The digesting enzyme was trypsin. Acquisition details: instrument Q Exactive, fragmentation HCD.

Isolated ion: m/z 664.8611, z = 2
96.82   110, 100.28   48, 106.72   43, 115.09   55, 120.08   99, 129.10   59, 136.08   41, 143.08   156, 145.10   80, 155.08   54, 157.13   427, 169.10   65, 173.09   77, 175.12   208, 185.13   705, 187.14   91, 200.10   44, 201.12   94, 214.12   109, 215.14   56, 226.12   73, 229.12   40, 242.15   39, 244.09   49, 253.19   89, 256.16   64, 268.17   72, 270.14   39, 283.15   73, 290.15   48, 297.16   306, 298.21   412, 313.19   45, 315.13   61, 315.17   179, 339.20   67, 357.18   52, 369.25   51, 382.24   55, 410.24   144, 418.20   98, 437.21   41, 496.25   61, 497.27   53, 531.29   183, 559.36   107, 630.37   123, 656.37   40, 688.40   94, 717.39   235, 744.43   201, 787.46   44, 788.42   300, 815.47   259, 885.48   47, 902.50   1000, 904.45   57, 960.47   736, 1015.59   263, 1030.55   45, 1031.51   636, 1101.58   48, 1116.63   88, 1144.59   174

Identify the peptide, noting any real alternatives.
#1 ALLAGDASVLQDR 0.99

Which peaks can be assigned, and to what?
y1 +R at 175.12, y2 +D at 290.15, y3 +Q at 418.20, y4 +L at 531.29, y6 +SV at 717.39, y7 +A at 788.42, y9 +GD at 960.47, y10 +A at 1031.51, y11 +L at 1144.59, b2 +AL at 185.13, b3 +L at 298.21, b4 +A at 369.25, a2 at 157.13, internal LQ at 242.15, internal QD at 244.09, internal AGDA at 315.13, internal LQD at 357.18

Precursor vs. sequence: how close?
Calc. m/z 664.8621, error -1.5 ppm.

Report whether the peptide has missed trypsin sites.
No.

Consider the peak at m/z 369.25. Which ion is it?
The ion b4 gives the peak at m/z 369.25; it corresponds to the first 4 residues (ALLA), charge 1+.